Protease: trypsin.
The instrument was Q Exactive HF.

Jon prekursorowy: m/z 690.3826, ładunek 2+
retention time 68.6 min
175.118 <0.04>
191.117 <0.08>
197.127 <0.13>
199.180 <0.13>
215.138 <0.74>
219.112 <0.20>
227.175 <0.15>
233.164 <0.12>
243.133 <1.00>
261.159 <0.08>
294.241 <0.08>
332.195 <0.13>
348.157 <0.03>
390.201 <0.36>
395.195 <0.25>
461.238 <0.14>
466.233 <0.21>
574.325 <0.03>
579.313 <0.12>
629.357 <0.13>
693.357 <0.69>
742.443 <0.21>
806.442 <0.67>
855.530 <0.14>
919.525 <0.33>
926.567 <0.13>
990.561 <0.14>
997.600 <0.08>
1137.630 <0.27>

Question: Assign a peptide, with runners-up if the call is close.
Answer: LEFALLNLAM(+15.99)TK [very high]

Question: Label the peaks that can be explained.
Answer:
- 395.195: y3
- 466.233: y4
- 579.313: y5
- 693.357: y6
- 806.442: y7
- 919.525: y8
- 990.561: y9
- 1137.630: y10
- 243.133: b2
- 390.201: b3
- 461.238: b4
- 574.325: b5
- 629.357: y6-CH4SO
- 742.443: y7-CH4SO
- 855.530: y8-CH4SO
- 926.567: y9-CH4SO
- 215.138: a2
- 191.117: FA-CO internal
- 199.180: LL-CO internal
- 219.112: FA internal
- 227.175: LL internal
- 332.195: FAL internal
- 348.157: EFA internal

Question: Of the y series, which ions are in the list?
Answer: y3, y4, y5, y6, y7, y8, y9 and y10.

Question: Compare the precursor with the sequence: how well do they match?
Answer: Theoretical m/z = 690.3838, thus error = -1.7 ppm.

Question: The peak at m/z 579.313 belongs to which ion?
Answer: The peak at m/z 579.313 is the ion y5, which here means the last 5 residues (LAMTK), charge 1+.